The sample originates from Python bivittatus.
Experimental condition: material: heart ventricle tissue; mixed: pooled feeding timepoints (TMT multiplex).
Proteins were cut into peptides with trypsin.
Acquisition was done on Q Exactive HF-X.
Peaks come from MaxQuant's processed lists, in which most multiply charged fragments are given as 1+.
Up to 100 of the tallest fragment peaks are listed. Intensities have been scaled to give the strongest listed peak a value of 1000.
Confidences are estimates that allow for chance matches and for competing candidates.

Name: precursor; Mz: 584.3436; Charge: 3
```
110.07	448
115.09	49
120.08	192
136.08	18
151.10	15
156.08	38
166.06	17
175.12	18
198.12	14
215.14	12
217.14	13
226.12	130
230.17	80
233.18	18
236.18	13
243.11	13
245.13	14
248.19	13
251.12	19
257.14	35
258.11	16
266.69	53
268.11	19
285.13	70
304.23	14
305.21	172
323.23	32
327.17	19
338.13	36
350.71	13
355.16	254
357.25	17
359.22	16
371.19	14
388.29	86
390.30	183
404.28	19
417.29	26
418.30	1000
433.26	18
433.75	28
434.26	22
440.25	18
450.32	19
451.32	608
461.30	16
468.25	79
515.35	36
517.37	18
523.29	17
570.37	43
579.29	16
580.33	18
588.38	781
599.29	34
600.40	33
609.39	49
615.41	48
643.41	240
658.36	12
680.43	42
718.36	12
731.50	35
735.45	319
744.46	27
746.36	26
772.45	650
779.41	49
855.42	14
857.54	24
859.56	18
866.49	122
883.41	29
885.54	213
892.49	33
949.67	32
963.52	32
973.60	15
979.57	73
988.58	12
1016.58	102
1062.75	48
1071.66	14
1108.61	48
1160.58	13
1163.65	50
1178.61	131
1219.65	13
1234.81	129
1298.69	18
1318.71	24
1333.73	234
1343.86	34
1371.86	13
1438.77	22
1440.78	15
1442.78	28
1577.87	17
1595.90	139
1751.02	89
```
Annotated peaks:
b_1: 418.30
y_2: 588.38
b_4: 772.45
y_1: 451.32
immonium H: 110.07
y_3: 735.45
internal-PQE: 355.16
b_3: 643.41
y_8: 1333.73
b_5: 885.54
immonium F: 120.08
a_1: 390.30
cleaved tag: 305.21
internal-PQ: 226.12
y_4: 866.49
b_6: 1016.58
parent: 1751.02
internal-PQEL: 468.25
y_5: 979.57
internal-FH: 285.13
b_7: 1163.65
y_6: 1108.61
a_3: 615.41
y_2-H2O: 570.37
b_2: 515.35
internal-FH-CO: 257.14
internal-PQELM: 599.29
y_4++: 433.75
a_4: 744.46
internal-PQELMF: 746.36
a_5: 857.54
internal-QE: 258.11
internal-LM: 245.13
internal-QEL: 371.19
internal-PQ-CO: 198.12
y_7-NH3: 1219.65
internal-LM-CO: 217.14
a_6: 988.58
y_8-H2O++: 658.36
Match: (+304.21)-IPQELMFHK(+304.21) (prob. 99%)
Chemical formula: C69[13C]14H133N15[15N]4O19S
Precursor error: -0.4 ppm
Matched intensity: 78%
Bonds covered: 8 of 8
From protein: Coenzyme Q-binding protein COQ10 homolog A, mitochondrial isoform X1 (COQ10A, A0A9F2QWD0)
Position in protein: 222-230
Protein's organism: Python bivittatus